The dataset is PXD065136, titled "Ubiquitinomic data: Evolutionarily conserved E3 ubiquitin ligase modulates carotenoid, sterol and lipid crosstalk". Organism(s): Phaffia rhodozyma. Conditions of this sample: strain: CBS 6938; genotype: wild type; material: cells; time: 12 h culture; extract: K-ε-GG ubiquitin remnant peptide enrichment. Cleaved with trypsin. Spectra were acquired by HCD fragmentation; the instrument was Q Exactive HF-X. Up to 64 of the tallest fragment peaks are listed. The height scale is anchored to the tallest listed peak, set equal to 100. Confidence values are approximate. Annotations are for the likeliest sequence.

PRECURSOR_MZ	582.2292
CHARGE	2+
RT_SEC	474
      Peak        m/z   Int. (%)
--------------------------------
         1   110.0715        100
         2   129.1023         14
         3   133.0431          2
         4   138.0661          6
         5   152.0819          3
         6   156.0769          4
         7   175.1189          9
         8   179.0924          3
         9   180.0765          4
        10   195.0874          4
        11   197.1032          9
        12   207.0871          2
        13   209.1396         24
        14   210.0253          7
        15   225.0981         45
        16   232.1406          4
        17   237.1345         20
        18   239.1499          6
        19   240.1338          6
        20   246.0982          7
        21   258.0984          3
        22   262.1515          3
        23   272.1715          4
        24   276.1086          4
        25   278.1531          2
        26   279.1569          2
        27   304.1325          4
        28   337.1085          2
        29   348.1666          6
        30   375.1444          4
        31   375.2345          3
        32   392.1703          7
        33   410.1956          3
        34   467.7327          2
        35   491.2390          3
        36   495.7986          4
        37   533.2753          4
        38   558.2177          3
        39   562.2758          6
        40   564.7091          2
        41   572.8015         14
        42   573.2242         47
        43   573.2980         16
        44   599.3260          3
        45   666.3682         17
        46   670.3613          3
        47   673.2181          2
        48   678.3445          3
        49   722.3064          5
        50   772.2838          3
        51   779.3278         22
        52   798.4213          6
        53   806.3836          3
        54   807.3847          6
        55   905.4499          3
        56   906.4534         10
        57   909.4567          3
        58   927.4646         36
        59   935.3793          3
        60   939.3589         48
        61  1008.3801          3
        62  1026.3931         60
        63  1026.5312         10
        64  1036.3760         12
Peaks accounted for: 175.1189 -> y1+, 232.1406 -> y2+, 392.1703 -> y3+, 491.2390 -> y4+, 562.2758 -> y5+, 722.3064 -> y6+, 779.3278 -> y7+, 939.3589 -> y8+, 1026.3931 -> y9+, 225.0981 -> b2+, 673.2181 -> b6+, 337.1085 -> b6++, 772.2838 -> b7+, 375.1444 -> y3-NH3+, 1008.3801 -> y9-H2O+, 207.0871 -> b2-H2O+, 197.1032 -> a2+, 573.2242 -> precursor-H2O++, 110.0715 -> imm(H), 133.0431 -> imm(C(cam))
Possible identities:
1. HSC[Carbamidomethyl]GC[Carbamidomethyl]AVC[Carbamidomethyl]GR, probability 99%
Mods: carbamidomethylation on C3, carbamidomethylation on C5 and carbamidomethylation on C8 | Formula: C42H70N18O15S3 | Theoretical neutral mass: 1162.4430 Da | Mass error: +0.7 ppm | Intensity explained: 56% | Cleavages seen: 9 of 9 | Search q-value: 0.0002 | Organism: Phaffia rhodozyma | Measured neutral mass: 1162.444 Da